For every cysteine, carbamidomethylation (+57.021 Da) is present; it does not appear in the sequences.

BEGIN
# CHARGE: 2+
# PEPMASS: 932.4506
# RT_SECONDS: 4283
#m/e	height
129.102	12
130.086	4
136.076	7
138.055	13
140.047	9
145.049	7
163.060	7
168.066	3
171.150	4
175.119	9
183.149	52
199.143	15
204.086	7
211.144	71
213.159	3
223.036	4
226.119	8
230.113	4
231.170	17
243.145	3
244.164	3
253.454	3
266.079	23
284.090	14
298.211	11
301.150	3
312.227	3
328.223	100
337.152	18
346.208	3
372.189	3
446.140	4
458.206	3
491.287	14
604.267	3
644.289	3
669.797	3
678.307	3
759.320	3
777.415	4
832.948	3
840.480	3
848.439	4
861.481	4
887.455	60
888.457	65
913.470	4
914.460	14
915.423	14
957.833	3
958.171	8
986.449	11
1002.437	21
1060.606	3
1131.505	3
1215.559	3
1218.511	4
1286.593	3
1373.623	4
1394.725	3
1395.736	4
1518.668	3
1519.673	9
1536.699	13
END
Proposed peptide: NKNNQCGVATQASYPLV (very high, 99%)
Bonds covered: 10 of 16
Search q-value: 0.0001
Observed mass: 1862.887 Da
Order taken from the database: N1-K2, N3-C6, G7-V8, L16-V17
Labelled peaks: {"231.170": "y2", "328.223": "y3", "491.287": "y4", "777.415": "y7", "243.145": "b2", "759.320": "b6", "458.206": "b8(2+)", "986.449": "b9", "1215.559": "b11", "1286.593": "b12", "1373.623": "b13", "1536.699": "b14", "213.159": "y2-H2O", "226.119": "b2-NH3", "678.307": "b13-H2O(2+)", "1518.668": "b14-H2O", "1519.673": "b14-NH3", "301.150": "int. ATQ", "372.189": "int. ATQA", "136.076": "immonium Y"}

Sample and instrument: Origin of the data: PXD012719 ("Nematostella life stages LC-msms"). Sampled organism(s): Nematostella vectensis. Protein cleavage by trypsin. Acquired on Q Exactive with HCD.